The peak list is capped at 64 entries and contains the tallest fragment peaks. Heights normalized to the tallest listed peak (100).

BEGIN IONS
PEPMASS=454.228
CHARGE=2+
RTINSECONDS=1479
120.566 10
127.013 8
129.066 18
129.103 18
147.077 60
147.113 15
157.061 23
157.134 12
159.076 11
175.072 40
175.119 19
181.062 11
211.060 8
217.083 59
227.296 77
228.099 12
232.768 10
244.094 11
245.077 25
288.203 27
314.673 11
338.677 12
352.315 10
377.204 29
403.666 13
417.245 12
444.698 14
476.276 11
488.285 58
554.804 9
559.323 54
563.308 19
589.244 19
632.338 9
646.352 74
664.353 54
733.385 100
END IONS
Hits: {"SSSSAAEIR": "99%"}
Mods: none
Chemical formula: C35H62N12O16
Calculated mass: 906.4407 Da
Bond coverage: 7 of 8
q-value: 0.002
Protein match: Probable calcium-binding protein CML27 (CML27, Q9LE22)
Residues: 86-94
Organism: Arabidopsis thaliana
Observed mass: 906.441 Da
Order not fixed by the main ion series: none
Interpreted peaks:
175.12  y1
288.20  y2
417.25  y3
488.29  y4
559.32  y5
646.35  y6
733.39  y7
175.07  b2
314.67  y6-18^2
157.06  b2-18
244.09  b3-18
147.08  a2
159.08  internal-SA

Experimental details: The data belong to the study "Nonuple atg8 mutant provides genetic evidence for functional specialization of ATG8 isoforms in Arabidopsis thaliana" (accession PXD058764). Organism of origin: Arabidopsis thaliana. The digestion used trypsin. Recorded with HCD fragmentation (instrument: Orbitrap Exploris 480).